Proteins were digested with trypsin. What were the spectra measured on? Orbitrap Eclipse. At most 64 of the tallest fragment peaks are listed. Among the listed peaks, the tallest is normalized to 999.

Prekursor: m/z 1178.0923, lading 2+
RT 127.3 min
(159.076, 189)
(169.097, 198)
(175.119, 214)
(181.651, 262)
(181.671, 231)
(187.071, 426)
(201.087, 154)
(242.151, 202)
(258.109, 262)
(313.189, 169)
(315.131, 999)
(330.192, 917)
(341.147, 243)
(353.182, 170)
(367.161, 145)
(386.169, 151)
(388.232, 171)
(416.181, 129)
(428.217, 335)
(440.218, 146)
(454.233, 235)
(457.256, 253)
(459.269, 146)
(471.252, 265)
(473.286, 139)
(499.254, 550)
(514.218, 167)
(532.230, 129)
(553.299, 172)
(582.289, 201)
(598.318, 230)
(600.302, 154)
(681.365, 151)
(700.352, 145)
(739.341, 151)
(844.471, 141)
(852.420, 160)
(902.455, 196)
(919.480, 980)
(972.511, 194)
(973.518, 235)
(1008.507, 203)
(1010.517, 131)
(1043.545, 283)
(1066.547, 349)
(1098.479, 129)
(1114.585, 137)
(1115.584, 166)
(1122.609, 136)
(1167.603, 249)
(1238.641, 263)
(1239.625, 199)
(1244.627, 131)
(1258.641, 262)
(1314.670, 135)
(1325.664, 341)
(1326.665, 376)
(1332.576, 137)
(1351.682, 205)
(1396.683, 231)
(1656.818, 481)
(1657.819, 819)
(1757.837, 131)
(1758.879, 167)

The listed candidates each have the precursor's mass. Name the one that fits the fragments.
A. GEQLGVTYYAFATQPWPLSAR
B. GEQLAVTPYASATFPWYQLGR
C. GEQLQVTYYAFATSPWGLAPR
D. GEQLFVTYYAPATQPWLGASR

B fits best. For the b and y ions, the match counts are 4 for A, 15 for B, 5 for C and 4 for D.

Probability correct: 99%
Annotated peaks: 159.076 is a2+, 175.119 is y1+, 187.071 is b2+, 313.189 is internal QLA, 315.131 is b3+, 428.217 is b4+, 473.286 is y4+, 499.254 is b5+, 598.318 is b6+, 681.365 is b7-H2O+, 902.455 is y7-NH3+, 919.480 is y7+, 1066.547 is y8+, 1167.603 is y9+, 1238.641 is y10+, 1325.664 is y11+, 1326.665 is y11+ 13C, 1396.683 is y12+, 1656.818 is y14+, 1657.819 is y14+ 13C, 1757.837 is y15+
Probable second peptide in the scan: AETTEPPSDAGTSQADAMALAAEAEAAEAEALAAAAR/3 at m/z 1177.21, with 201.087 is b2+, 388.232 is y4+, 459.269 is y5+, 532.230 is b5+, 972.511 is y10+, 1043.545 is y11+, 1114.585 is y12+, 1314.670 is y14+